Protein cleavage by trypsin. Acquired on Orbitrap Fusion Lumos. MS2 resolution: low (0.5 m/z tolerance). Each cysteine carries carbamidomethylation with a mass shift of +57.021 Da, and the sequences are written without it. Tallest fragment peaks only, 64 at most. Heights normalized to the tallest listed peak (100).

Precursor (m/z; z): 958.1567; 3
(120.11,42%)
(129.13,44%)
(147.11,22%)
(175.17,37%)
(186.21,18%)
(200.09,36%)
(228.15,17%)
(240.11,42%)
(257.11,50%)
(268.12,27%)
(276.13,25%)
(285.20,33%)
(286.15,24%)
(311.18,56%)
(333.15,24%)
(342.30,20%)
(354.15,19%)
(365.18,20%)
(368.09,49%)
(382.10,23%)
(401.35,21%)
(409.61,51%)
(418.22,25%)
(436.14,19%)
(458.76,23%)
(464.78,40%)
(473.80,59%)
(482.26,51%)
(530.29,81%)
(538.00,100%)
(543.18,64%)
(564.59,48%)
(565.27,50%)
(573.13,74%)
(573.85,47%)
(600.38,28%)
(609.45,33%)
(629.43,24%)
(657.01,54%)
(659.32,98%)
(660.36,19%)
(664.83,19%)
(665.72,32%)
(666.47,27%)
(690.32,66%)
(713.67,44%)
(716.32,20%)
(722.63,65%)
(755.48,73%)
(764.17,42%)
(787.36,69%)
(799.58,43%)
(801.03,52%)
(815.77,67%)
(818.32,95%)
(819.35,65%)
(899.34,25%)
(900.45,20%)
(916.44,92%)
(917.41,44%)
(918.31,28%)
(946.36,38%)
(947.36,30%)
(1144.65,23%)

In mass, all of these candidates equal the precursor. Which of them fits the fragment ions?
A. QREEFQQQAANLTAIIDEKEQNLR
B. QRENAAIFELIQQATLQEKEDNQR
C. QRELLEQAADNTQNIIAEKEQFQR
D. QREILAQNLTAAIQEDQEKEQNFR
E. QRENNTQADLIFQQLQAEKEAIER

Chosen: A (QREEFQQQAANLTAIIDEKEQNLR). For the b and y ions, the match counts are 21 for A, 5 for B, 6 for C, 5 for D and 5 for E.

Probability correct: 99%
Assignments: imm F (120.11), y1 (175.17), a2 (257.11), b2-NH3 (268.12), b2 (285.20), b6 2+ (409.61), y7 2+ (458.76), b7 2+ (473.80), y4 (530.29), b8 2+ (538.00), b4 (543.18), y10 2+ (629.43), y5 (659.32), y5 isotope (660.36), y11 2+ (664.83), b11 2+ (665.72), b5 (690.32), b12 2+ (722.63), y6 (787.36), b6 (818.32), y7 (916.44), y7 isotope (917.41), b7 (946.36), y9 (1144.65)